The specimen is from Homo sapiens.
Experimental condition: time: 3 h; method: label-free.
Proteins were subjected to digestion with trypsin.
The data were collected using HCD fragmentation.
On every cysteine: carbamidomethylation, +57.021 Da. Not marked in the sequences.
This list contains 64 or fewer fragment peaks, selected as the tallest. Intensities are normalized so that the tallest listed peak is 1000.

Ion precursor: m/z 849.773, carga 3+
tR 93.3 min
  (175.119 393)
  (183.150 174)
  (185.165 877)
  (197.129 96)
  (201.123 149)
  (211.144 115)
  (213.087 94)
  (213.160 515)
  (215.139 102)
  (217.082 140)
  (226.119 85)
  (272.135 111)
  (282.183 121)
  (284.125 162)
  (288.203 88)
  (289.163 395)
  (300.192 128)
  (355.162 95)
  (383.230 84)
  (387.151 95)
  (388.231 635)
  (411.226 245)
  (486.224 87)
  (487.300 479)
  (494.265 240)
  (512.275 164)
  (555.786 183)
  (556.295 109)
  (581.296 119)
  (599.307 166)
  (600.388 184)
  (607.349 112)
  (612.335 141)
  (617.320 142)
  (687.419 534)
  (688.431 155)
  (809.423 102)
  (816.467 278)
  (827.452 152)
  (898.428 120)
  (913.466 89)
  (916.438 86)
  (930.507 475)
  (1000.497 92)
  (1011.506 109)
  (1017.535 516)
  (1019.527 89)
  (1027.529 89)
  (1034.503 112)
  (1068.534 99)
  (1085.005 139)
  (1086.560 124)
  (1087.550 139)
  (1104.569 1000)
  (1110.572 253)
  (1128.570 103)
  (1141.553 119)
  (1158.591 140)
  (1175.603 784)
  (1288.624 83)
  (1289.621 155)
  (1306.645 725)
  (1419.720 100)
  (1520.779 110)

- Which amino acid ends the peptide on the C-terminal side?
  Arginine [R].

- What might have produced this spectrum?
  1) VISESTPIAETIMASSNESLVVNR (very high, 99%)

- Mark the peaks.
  [(1104.569, "y10"), (185.165, "a2"), (1175.603, "y11"), (1306.645, "y12"), (388.231, "y3"), (687.419, "y6"), (1017.535, "y9"), (213.160, "b2"), (487.300, "y4"), (930.507, "y8"), (289.163, "y2"), (175.119, "y1"), (816.467, "y7"), (1110.572, "b11-H2O"), (411.226, "b4-H2O"), (600.388, "y5"), (183.150, "int PI-CO"), (599.307, "b6-H2O"), (512.275, "int PIAET"), (1289.621, "y12-NH3"), (827.452, "b8"), (201.123, "int IS"), (617.320, "b6"), (217.082, "int SE"), (1087.550, "y10-NH3"), (300.192, "b3"), (1086.560, "y10-H2O"), (282.183, "b3-H2O"), (211.144, "int PI"), (272.135, "y2-NH3"), (1520.779, "y14"), (215.139, "int TI"), (1419.720, "y13"), (197.129, "int TI-H2O"), (1027.529, "b10"), (383.230, "int TPIA"), (1288.624, "y12-H2O")]

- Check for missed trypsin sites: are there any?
  There are none.

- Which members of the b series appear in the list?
  b2, b3, b6, b8 and b10.